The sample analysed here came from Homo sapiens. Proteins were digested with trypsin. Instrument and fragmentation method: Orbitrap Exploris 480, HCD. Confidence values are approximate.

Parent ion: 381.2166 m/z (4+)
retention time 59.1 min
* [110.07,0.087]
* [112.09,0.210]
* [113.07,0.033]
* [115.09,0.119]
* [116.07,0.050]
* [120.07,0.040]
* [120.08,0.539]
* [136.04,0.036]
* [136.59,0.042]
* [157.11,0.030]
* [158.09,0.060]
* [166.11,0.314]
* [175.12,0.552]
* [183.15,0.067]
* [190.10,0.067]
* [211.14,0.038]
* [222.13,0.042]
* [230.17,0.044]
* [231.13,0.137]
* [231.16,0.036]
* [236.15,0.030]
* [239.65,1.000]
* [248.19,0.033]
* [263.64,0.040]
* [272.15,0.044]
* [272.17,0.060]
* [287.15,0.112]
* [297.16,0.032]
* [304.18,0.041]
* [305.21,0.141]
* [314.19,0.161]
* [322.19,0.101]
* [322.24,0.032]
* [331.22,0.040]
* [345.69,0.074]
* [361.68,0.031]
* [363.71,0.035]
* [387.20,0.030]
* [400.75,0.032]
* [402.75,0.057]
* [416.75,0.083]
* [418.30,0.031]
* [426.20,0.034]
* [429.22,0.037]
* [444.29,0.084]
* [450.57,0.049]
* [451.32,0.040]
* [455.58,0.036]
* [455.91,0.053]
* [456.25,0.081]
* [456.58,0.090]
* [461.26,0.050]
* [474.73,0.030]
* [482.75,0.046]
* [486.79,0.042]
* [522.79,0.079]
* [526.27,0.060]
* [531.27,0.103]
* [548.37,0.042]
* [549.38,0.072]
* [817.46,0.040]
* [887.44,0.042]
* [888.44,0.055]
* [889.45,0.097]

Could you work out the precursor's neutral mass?
First m/z − 1.00728, then × 4: 1520.837 Da.

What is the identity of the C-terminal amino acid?
That is arginine (R).

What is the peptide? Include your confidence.
[TMTpro]-RPLEEDFRR - firm

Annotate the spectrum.
175.12: y1; 331.22: y2; 166.11: y2^2; 239.65: y3^2; 297.16: y4^2; 361.68: y5^2; 426.20: y6^2; 482.75: y7^2; 531.27: y8^2; 231.16: b1^2; 400.75: b4^2; 522.79: b6^2; 157.11: y1-H2O; 158.09: y1-NH3; 314.19: y2-NH3; 461.26: y3-NH3; 231.13: y3-NH3^2; 183.15: PL-CO internal; 211.14: PL internal; 304.18: FR internal; 112.09: immonium R-NH3; 120.08: immonium F; 305.21: intact tag

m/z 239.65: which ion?
m/z 239.65 represents y3^2, namely the last 3 residues (FRR), charge 2+.

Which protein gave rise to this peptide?
RNA-binding protein 12B (RBM12B, Q8IXT5), residues 629 to 637.

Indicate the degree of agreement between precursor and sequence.
Against the calculated m/z of 381.2169, the error is -0.7 ppm.